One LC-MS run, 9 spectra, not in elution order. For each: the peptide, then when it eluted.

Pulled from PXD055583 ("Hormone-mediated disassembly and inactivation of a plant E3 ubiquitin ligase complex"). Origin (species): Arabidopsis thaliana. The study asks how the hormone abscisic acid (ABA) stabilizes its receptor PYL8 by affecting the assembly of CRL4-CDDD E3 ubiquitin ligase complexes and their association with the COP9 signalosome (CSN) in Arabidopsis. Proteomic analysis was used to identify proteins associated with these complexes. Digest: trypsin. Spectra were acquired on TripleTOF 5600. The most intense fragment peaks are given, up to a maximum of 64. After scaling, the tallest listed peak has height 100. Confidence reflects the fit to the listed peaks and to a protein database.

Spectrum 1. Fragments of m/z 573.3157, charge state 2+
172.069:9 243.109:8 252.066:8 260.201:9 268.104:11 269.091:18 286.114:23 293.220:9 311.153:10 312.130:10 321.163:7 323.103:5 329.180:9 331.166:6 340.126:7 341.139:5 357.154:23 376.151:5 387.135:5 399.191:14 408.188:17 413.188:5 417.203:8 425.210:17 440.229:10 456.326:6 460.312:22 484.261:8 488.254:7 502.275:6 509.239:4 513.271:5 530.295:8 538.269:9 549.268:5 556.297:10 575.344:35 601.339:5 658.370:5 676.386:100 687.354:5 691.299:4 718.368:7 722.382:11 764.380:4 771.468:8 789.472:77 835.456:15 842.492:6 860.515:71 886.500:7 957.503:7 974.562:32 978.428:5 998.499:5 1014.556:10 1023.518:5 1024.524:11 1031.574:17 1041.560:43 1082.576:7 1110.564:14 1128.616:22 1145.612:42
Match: NGNALTDSLLK 99%
Identified fragments:
172.069 9 b2
243.109 8 internal GNA
252.066 8 n/a
260.201 9 y2
268.104 11 b3-H2O
269.091 18 b3-NH3
286.114 23 b3
293.220 9 n/a
311.153 10 n/a
312.130 10 n/a
321.163 7 n/a
323.103 5 n/a
329.180 9 n/a
331.166 6 n/a
340.126 7 b4-NH3
341.139 5 n/a
357.154 23 b4
376.151 5 n/a
387.135 5 n/a
399.191 14 n/a
408.188 17 n/a
413.188 5 n/a
417.203 8 n/a
425.210 17 n/a
440.229 10 n/a
456.326 6 n/a
460.312 22 y4
484.261 8 n/a
488.254 7 n/a
502.275 6 n/a
509.239 4 n/a
513.271 5 n/a
530.295 8 n/a
538.269 9 n/a
549.268 5 n/a
556.297 10 n/a
575.344 35 y5
601.339 5 n/a
658.370 5 y6-H2O
676.386 100 y6
687.354 5 n/a
691.299 4 n/a
718.368 7 n/a
722.382 11 n/a
764.380 4 n/a
771.468 8 y7-H2O
789.472 77 y7
835.456 15 n/a
842.492 6 y8-H2O
860.515 71 y8
886.500 7 n/a
957.503 7 n/a
974.562 32 y9
978.428 5 n/a
998.499 5 n/a
1014.556 10 y10-NH3
1023.518 5 n/a
1024.524 11 n/a
1031.574 17 y10
1041.560 43 n/a
1082.576 7 n/a
1110.564 14 n/a
1128.616 22 n/a
1145.612 42 parent
Retention time: 65.0 min

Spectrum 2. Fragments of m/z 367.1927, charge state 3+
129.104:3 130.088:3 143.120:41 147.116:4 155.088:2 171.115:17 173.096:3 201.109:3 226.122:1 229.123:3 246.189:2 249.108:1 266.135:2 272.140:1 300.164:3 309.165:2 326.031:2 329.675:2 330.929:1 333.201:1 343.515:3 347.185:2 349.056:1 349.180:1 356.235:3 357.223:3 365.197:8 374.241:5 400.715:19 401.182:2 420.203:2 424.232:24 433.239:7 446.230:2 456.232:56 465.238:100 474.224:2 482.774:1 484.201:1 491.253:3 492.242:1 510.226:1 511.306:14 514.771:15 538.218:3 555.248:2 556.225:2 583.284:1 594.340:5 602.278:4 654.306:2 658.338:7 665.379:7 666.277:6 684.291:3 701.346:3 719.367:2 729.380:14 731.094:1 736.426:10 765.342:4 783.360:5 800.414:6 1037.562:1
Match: AVEAAM[+15.9949]HQVK 99%
Identified fragments:
129.104 3 y1-H2O
130.088 3 y1-NH3
143.120 41 a2
147.116 4 y1
155.088 2 n/a
171.115 17 b2
173.096 3 n/a
201.109 3 n/a
226.122 1 n/a
229.123 3 internal VE
246.189 2 n/a
249.108 1 n/a
266.135 2 n/a
272.140 1 n/a
300.164 3 b3
309.165 2 n/a
326.031 2 n/a
329.675 2 y5 2+
330.929 1 n/a
333.201 1 n/a
343.515 3 y9 3+
347.185 2 n/a
349.056 1 n/a
349.180 1 n/a
356.235 3 y3-H2O
357.223 3 y3-NH3
365.197 8 y6 2+
374.241 5 y3
400.715 19 y7 2+
401.182 2 n/a
420.203 2 n/a
424.232 24 b5-H2O
433.239 7 n/a
446.230 2 n/a
456.232 56 y8-H2O 2+
465.238 100 y8 2+
474.224 2 n/a
482.774 1 n/a
484.201 1 internal AM[+15.9949]HQ
491.253 3 n/a
492.242 1 n/a
510.226 1 n/a
511.306 14 y4
514.771 15 y9 2+
538.218 3 n/a
555.248 2 n/a
556.225 2 n/a
583.284 1 n/a
594.340 5 y5-CH4SO
602.278 4 n/a
654.306 2 n/a
658.338 7 y5
665.379 7 y6-CH4SO
666.277 6 n/a
684.291 3 n/a
701.346 3 n/a
719.367 2 n/a
729.380 14 y6
731.094 1 n/a
736.426 10 n/a
765.342 4 n/a
783.360 5 n/a
800.414 6 y7
1037.562 1 n/a
Retention time: 13.2 min

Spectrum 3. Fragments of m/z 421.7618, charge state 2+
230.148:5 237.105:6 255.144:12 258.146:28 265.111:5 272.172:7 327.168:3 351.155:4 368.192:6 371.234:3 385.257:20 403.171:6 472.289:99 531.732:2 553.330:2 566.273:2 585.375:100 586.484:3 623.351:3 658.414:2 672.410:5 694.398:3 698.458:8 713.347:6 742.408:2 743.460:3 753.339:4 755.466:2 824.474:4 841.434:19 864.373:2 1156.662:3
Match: SGIISIPR 99%
Identified fragments:
230.148 5 a3
237.105 6 n/a
255.144 12 y2-NH3
258.146 28 b3
265.111 5 n/a
272.172 7 y2
327.168 3 n/a
351.155 4 n/a
368.192 6 n/a
371.234 3 b4
385.257 20 y3
403.171 6 n/a
472.289 99 y4
531.732 2 n/a
553.330 2 n/a
566.273 2 n/a
585.375 100 y5
586.484 3 n/a
623.351 3 n/a
658.414 2 n/a
672.410 5 n/a
694.398 3 n/a
698.458 8 y6
713.347 6 n/a
742.408 2 n/a
743.460 3 n/a
753.339 4 n/a
755.466 2 n/a
824.474 4 n/a
841.434 19 n/a
864.373 2 n/a
1156.662 3 n/a
Retention time: 60.3 min

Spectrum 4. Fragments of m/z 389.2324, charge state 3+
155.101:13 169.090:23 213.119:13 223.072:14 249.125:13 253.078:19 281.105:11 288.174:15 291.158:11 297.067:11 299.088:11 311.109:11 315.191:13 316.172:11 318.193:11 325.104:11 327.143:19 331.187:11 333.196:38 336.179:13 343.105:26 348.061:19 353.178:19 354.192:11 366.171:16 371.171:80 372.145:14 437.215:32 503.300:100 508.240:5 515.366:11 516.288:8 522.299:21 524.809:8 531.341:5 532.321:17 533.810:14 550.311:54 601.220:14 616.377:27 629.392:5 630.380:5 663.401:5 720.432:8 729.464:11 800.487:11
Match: VEHALIGIWK 99%
Identified fragments:
155.101 13 n/a
169.090 23 n/a
213.119 13 n/a
223.072 14 n/a
249.125 13 n/a
253.078 19 n/a
281.105 11 n/a
288.174 15 n/a
291.158 11 n/a
297.067 11 n/a
299.088 11 n/a
311.109 11 n/a
315.191 13 n/a
316.172 11 n/a
318.193 11 n/a
325.104 11 n/a
327.143 19 n/a
331.187 11 n/a
333.196 38 y2
336.179 13 n/a
343.105 26 n/a
348.061 19 n/a
353.178 19 n/a
354.192 11 n/a
366.171 16 b3
371.171 80 n/a
372.145 14 n/a
437.215 32 b4
503.300 100 y4
508.240 5 n/a
515.366 11 n/a
516.288 8 n/a
522.299 21 n/a
524.809 8 y9-H2O 2+
531.341 5 n/a
532.321 17 n/a
533.810 14 y9 2+
550.311 54 n/a
601.220 14 n/a
616.377 27 y5
629.392 5 n/a
630.380 5 n/a
663.401 5 n/a
720.432 8 n/a
729.464 11 y6
800.487 11 n/a
Retention time: 68.8 min

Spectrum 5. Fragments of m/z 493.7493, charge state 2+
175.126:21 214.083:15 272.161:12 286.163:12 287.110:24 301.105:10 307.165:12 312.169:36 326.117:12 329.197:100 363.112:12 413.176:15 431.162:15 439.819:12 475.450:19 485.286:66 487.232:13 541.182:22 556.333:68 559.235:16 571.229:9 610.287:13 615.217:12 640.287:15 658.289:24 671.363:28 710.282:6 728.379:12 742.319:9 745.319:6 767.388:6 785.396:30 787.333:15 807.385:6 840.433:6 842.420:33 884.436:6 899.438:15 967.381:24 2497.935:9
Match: SGGGGDAGVPGR 99%
Identified fragments:
175.126 21 n/a
214.083 15 n/a
272.161 12 n/a
286.163 12 n/a
287.110 24 n/a
301.105 10 n/a
307.165 12 n/a
312.169 36 y3-NH3
326.117 12 n/a
329.197 100 y3
363.112 12 n/a
413.176 15 n/a
431.162 15 b6
439.819 12 n/a
475.450 19 n/a
485.286 66 y5
487.232 13 n/a
541.182 22 n/a
556.333 68 y6
559.235 16 n/a
571.229 9 n/a
610.287 13 n/a
615.217 12 n/a
640.287 15 b9-H2O
658.289 24 b9
671.363 28 y7
710.282 6 n/a
728.379 12 y8
742.319 9 n/a
745.319 6 n/a
767.388 6 y9-H2O
785.396 30 y9
787.333 15 n/a
807.385 6 n/a
840.433 6 n/a
842.420 33 y10
884.436 6 n/a
899.438 15 y11
967.381 24 n/a
2497.935 9 n/a
Retention time: 15.6 min

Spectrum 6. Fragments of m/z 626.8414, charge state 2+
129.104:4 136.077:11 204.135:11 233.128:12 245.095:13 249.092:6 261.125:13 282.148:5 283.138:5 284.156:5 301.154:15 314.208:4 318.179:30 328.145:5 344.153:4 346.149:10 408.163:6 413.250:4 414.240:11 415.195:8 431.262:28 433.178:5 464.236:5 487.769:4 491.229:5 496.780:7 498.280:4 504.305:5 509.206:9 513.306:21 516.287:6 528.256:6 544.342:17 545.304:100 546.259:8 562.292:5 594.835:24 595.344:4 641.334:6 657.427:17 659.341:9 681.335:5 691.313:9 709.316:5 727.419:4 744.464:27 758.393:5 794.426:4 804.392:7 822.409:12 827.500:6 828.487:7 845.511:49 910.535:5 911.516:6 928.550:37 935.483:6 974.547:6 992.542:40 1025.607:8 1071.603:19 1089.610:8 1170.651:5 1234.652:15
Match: YPM[+15.9949]TSLILNGK 99%
Identified fragments:
129.104 4 y1-H2O
136.077 11 imm(Y)
204.135 11 y2
233.128 12 a2
245.095 13 internal PM[+15.9949]
249.092 6 internal M[+15.9949]T
261.125 13 b2
282.148 5 n/a
283.138 5 n/a
284.156 5 n/a
301.154 15 y3-NH3
314.208 4 internal SLI
318.179 30 y3
328.145 5 n/a
344.153 4 n/a
346.149 10 n/a
408.163 6 b3
413.250 4 y4-H2O
414.240 11 y4-NH3
415.195 8 n/a
431.262 28 y4
433.178 5 internal PM[+15.9949]TS
464.236 5 n/a
487.769 4 y9-H2O 2+
491.229 5 n/a
496.780 7 y9 2+
498.280 4 n/a
504.305 5 n/a
509.206 9 b4
513.306 21 y10-CH4SO 2+
516.287 6 n/a
528.256 6 n/a
544.342 17 y5
545.304 100 y10 2+
546.259 8 internal PM[+15.9949]TSL
562.292 5 n/a
594.835 24 parent-CH4SO 2+
595.344 4 n/a
641.334 6 n/a
657.427 17 y6
659.341 9 internal PM[+15.9949]TSLI
681.335 5 a6
691.313 9 b6-H2O
709.316 5 b6
727.419 4 n/a
744.464 27 y7
758.393 5 n/a
794.426 4 n/a
804.392 7 b7-H2O
822.409 12 b7
827.500 6 y8-H2O
828.487 7 y8-NH3
845.511 49 y8
910.535 5 n/a
911.516 6 n/a
928.550 37 y9-CH4SO
935.483 6 b8
974.547 6 y9-H2O
992.542 40 y9
1025.607 8 y10-CH4SO
1071.603 19 y10-H2O
1089.610 8 y10
1170.651 5 n/a
1234.652 15 n/a
Retention time: 61.3 min

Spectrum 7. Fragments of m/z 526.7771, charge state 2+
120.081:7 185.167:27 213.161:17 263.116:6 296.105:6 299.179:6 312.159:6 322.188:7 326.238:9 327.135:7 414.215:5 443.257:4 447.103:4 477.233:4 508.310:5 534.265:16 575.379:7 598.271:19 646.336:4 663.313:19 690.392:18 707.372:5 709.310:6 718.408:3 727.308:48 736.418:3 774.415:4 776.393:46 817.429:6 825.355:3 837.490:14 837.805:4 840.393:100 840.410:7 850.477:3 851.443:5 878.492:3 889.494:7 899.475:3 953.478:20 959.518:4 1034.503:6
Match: VLLEM[+15.9949]EFR 99%
Identified fragments:
120.081 7 imm(F)
185.167 27 a2
213.161 17 b2
263.116 6 n/a
296.105 6 n/a
299.179 6 n/a
312.159 6 n/a
322.188 7 y2
326.238 9 n/a
327.135 7 n/a
414.215 5 n/a
443.257 4 n/a
447.103 4 n/a
477.233 4 n/a
508.310 5 n/a
534.265 16 y4-CH4SO
575.379 7 n/a
598.271 19 y4
646.336 4 n/a
663.313 19 y5-CH4SO
690.392 18 n/a
707.372 5 n/a
709.310 6 n/a
718.408 3 n/a
727.308 48 y5
736.418 3 n/a
774.415 4 n/a
776.393 46 y6-CH4SO
817.429 6 n/a
825.355 3 n/a
837.490 14 n/a
837.805 4 n/a
840.393 100 y6
840.410 7 n/a
850.477 3 n/a
851.443 5 n/a
878.492 3 n/a
889.494 7 n/a
899.475 3 n/a
953.478 20 y7
959.518 4 n/a
1034.503 6 n/a
Retention time: 62.0 min

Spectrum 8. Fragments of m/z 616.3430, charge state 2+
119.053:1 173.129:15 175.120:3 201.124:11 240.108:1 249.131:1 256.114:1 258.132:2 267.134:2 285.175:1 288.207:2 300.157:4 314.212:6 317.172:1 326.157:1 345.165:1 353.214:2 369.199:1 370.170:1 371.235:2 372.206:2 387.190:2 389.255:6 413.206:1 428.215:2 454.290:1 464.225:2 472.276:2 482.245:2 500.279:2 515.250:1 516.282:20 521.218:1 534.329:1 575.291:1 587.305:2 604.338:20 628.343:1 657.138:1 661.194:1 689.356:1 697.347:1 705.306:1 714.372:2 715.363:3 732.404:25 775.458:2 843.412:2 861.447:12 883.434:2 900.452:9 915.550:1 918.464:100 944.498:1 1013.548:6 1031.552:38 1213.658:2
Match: SLLGEQSQTIR 99%
Identified fragments:
119.053 1 n/a
173.129 15 a2
175.120 3 y1
201.124 11 b2
240.108 1 n/a
249.131 1 n/a
256.114 1 n/a
258.132 2 n/a
267.134 2 n/a
285.175 1 n/a
288.207 2 y2
300.157 4 internal LGE
314.212 6 b3
317.172 1 n/a
326.157 1 n/a
345.165 1 n/a
353.214 2 b4-H2O
369.199 1 n/a
370.170 1 n/a
371.235 2 b4
372.206 2 n/a
387.190 2 n/a
389.255 6 y3
413.206 1 n/a
428.215 2 internal LGEQ
454.290 1 n/a
464.225 2 n/a
472.276 2 a5
482.245 2 n/a
500.279 2 b5
515.250 1 n/a
516.282 20 y9 2+
521.218 1 n/a
534.329 1 n/a
575.291 1 n/a
587.305 2 y5-NH3
604.338 20 y5
628.343 1 b6
657.138 1 n/a
661.194 1 n/a
689.356 1 n/a
697.347 1 b7-H2O
705.306 1 n/a
714.372 2 n/a
715.363 3 b7
732.404 25 y6
775.458 2 n/a
843.412 2 b8
861.447 12 y7
883.434 2 n/a
900.452 9 y8-H2O
915.550 1 n/a
918.464 100 y8
944.498 1 n/a
1013.548 6 y9-H2O
1031.552 38 y9
1213.658 2 n/a
Retention time: 49.3 min

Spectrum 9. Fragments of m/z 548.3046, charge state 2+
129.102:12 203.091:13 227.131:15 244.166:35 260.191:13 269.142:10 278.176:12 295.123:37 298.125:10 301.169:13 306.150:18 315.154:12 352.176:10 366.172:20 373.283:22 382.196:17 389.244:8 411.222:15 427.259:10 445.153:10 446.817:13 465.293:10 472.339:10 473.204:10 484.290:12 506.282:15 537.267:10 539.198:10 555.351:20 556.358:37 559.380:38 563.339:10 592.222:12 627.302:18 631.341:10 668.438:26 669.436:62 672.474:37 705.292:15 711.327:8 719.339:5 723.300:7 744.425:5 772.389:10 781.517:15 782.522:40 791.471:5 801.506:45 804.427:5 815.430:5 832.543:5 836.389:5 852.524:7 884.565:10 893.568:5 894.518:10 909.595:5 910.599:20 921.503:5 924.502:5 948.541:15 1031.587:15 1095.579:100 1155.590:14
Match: M[+15.9949]M[+15.9949]EISVLLK 99%
Identified fragments:
129.102 12 y1-H2O
203.091 13 n/a
227.131 15 n/a
244.166 35 n/a
260.191 13 n/a
269.142 10 n/a
278.176 12 n/a
295.123 37 n/a
298.125 10 n/a
301.169 13 n/a
306.150 18 n/a
315.154 12 n/a
352.176 10 n/a
366.172 20 n/a
373.283 22 y3
382.196 17 n/a
389.244 8 n/a
411.222 15 n/a
427.259 10 n/a
445.153 10 n/a
446.817 13 n/a
465.293 10 n/a
472.339 10 n/a
473.204 10 b4-CH4SO
484.290 12 n/a
506.282 15 n/a
537.267 10 n/a
539.198 10 n/a
555.351 20 n/a
556.358 37 n/a
559.380 38 y5
563.339 10 n/a
592.222 12 n/a
627.302 18 n/a
631.341 10 n/a
668.438 26 n/a
669.436 62 n/a
672.474 37 n/a
705.292 15 b6-H2O
711.327 8 n/a
719.339 5 n/a
723.300 7 b6
744.425 5 n/a
772.389 10 b7-CH4SO
781.517 15 n/a
782.522 40 n/a
791.471 5 n/a
801.506 45 y7
804.427 5 n/a
815.430 5 n/a
832.543 5 n/a
836.389 5 b7
852.524 7 n/a
884.565 10 n/a
893.568 5 n/a
894.518 10 n/a
909.595 5 n/a
910.599 20 n/a
921.503 5 n/a
924.502 5 n/a
948.541 15 y8
1031.587 15 n/a
1095.579 100 parent
1155.590 14 n/a
Retention time: 66.2 min